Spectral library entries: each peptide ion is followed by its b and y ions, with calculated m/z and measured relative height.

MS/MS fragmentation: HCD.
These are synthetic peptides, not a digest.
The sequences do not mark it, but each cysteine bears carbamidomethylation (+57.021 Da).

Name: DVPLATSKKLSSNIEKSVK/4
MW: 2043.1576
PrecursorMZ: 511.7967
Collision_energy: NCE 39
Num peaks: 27
147.113 999 y(1)
215.103 321 b(2)
246.181 143 y(2)
333.213 392 y(3)
452.759 71 y(8)++
461.308 250 y(4)
483.287 71 y(13)+++
496.277 107 b(5)
516.970 71 y(14)+++
527.319 36 b(10)++
540.649 178 y(15)+++
552.817 71 y(10)++
578.344 107 y(16)+++
590.351 357 y(5)
600.335 71 b(17)+++
610.695 107 y(17)+++
616.864 107 y(11)++
703.435 143 y(6)
724.428 143 y(13)++
774.951 214 y(14)++
810.470 357 y(15)++
817.478 71 y(7)
867.012 143 y(16)++
904.510 107 y(8)
991.542 250 y(9)
1104.626 214 y(10)
1232.721 71 y(11)

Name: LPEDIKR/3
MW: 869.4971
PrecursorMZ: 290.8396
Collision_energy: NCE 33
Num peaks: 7
175.119 779 y(1)
208.653 130 y(3)++
303.214 500 y(2)
379.214 110 y(6)++
416.298 619 y(3)
531.325 599 y(4)
660.367 999 y(5)

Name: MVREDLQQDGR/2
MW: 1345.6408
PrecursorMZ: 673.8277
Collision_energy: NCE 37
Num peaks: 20
175.119 140 y(1)
231.116 60 b(2)
232.140 999 y(2)
347.167 40 y(3)
358.688 20 y(6)++
387.217 90 b(3)
475.226 40 y(4)
516.260 30 b(4)
558.773 40 y(9)++
603.284 70 y(5)
608.307 10 y(10)++
631.287 410 b(5)
716.369 310 y(6)
744.371 110 b(6)
831.396 110 y(7)
872.429 140 b(7)
960.438 160 y(8)
1000.488 50 b(8)
1115.515 470 b(9)
1172.536 40 b(10)

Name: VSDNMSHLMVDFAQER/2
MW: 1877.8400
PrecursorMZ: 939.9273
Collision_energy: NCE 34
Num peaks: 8
175.119 999 y(1)
650.326 815 y(5)
765.353 284 y(6)
864.421 461 y(7)
995.461 828 y(8)
1108.546 676 y(9)
1245.604 277 y(10)
1332.636 476 y(11)

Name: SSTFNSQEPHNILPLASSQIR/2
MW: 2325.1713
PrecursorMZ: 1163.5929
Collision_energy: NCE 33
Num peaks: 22
175.119 163 y(1)
276.119 32 b(3)
288.203 52 y(2)
423.187 42 b(4)
503.294 69 y(4)
590.326 108 y(5)
624.262 44 b(6)
661.363 111 y(6)
674.888 59 y(12)++
723.415 47 y(13)++
774.447 64 y(7)
871.500 999 y(8)
881.364 42 b(8)
984.584 445 y(9)
1097.668 195 y(10)
1211.711 311 y(11)
1229.518 75 b(11)
1342.602 53 b(12)
1348.770 84 y(12)
1445.822 848 y(13)
1455.686 57 b(13)
1574.865 63 y(14)

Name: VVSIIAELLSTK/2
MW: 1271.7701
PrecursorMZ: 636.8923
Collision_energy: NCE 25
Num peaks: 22
147.113 20 y(1)
199.144 589 b(2)
248.160 40 y(2)
286.176 170 b(3)
335.193 230 y(3)
399.260 140 b(4)
437.766 30 y(8)++
448.277 80 y(4)
512.344 80 b(5)
537.824 30 y(10)++
561.361 60 y(5)
583.381 20 b(6)
587.358 10 y(11)++
690.403 150 y(6)
712.424 20 b(7)
761.440 490 y(7)
825.508 40 b(8)
874.524 549 y(8)
938.592 20 b(9)
987.608 120 y(9)
1074.641 999 y(10)
1173.709 40 y(11)

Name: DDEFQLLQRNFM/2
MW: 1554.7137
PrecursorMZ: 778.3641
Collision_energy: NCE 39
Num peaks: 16
150.058 80 y(1)
231.061 969 b(2)
297.127 90 y(2)
360.104 999 b(3)
507.172 180 b(4)
567.271 350 y(4)
635.231 60 b(5)
695.329 430 y(5)
748.315 60 b(6)
808.413 599 y(6)
921.497 480 y(7)
1049.556 270 y(8)
1145.559 40 b(9)
1196.625 100 y(9)
1259.601 50 b(10)
1325.667 10 y(10)